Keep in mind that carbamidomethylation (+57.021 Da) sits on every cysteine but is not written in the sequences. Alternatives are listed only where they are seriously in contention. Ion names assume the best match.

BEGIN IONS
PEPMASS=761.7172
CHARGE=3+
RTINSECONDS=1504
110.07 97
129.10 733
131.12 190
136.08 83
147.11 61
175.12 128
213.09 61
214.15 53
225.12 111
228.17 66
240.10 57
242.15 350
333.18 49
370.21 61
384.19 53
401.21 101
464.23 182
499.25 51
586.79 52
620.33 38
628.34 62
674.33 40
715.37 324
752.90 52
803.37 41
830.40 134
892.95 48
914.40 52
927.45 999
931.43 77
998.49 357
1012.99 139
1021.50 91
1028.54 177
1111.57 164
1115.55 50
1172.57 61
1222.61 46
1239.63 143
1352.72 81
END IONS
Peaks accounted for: y1 (175.12); PD internal (213.09); a2 (214.15); b2-NH3 (225.12); b2 (242.15); b3 (370.21); y3-NH3 (384.19); y3 (401.21); y9++ (464.23); b4 (499.25); b10++ (586.79); y6 (628.34); y7 (715.37); y8 (830.40); y17++ (892.95); b8-NH3 (914.40); y9 (927.45); b8 (931.43); y10 (998.49); y19-NH3++ (1012.99); y19++ (1021.50); y11 (1111.57); b10 (1172.57); y12-NH3 (1222.61); y12 (1239.63); y13 (1352.72)
Best hit: IQQESGCKIQIAPDSGGLPER - high, 99%
Monoisotopic mass: 2282.1325 Da | Share of listed intensity explained: 70% | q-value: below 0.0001 | From protein: Far upstream element-binding protein 1 (FUBP1, Q96AE4) | Organism: Homo sapiens

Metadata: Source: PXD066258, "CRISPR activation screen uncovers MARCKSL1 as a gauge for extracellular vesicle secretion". Species of origin: Homo sapiens. Digestion was done with trypsin. Method used for fragmentation: HCD.